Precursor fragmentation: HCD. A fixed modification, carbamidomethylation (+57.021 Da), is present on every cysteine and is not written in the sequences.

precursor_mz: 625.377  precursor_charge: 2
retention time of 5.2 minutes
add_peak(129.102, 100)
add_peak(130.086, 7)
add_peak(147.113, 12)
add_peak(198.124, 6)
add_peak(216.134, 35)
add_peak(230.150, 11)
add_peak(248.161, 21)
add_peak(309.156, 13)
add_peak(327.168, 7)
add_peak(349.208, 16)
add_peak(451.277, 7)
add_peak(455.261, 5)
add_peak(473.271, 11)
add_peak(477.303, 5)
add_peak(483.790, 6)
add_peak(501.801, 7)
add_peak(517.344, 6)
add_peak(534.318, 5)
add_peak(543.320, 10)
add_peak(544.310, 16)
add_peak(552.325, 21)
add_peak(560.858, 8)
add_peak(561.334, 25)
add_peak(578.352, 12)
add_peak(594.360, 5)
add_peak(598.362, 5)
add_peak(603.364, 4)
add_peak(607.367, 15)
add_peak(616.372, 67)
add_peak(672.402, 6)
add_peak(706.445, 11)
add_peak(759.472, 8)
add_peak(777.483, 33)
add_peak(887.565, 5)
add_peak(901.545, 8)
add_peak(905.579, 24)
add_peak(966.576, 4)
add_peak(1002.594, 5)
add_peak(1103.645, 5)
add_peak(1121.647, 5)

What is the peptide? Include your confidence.
[Acetyl]-SSKKAKTKTTK [99%]

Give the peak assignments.
129.102 y1-H2O; 616.372 p-H2O^2+; 216.134 SK internal; 777.483 y7; 905.579 y8; 552.325 b10^2+; 248.161 y2; 349.208 y3; 544.310 b5; 147.113 y1; 578.352 y5; 230.150 y2-H2O; 473.271 b4; 706.445 y6; 543.320 b10-H2O^2+; 560.858 y10^2+; 759.472 y7-H2O; 901.545 b8; 501.801 b9^2+; 130.086 y1-NH3; 327.168 b3-H2O; 451.277 b8^2+; 198.124 SK-H2O internal; 517.344 y9^2+; 672.402 b6; 1103.645 b10; 455.261 b4-H2O; 1002.594 b9; 887.565 y8-H2O; 477.303 y4